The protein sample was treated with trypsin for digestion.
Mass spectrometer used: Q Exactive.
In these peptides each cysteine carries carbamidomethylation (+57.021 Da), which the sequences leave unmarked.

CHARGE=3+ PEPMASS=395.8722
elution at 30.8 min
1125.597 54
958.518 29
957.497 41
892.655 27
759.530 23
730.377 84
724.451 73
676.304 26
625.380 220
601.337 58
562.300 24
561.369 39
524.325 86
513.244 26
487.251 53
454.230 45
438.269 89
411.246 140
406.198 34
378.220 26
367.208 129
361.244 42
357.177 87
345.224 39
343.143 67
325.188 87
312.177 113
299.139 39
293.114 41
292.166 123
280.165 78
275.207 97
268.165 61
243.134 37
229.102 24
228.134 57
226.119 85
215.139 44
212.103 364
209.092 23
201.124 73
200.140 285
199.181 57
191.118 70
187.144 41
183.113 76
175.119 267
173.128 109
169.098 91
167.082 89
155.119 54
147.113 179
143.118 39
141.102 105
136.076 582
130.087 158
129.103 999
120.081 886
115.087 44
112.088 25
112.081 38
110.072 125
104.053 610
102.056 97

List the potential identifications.
MPNIEYYKK
Assignment confidence: confident, 99%
Alternative assignments: none in contention

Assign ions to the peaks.
E immonium 102.06
M immonium 104.05
y1-H2O 129.10
y1-NH3 130.09
Y immonium 136.08
y1 147.11
b2 229.10
y2 275.21
internal PNI 325.19
b3 343.14
y5-NH3++ 357.18
internal IEY 406.20
y3 438.27
internal PNIE 454.23
y4 601.34
y5 730.38
y7 957.50

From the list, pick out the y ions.
y1, y2, y3, y4, y5 and y7.

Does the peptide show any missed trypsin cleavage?
1 missed: after K8.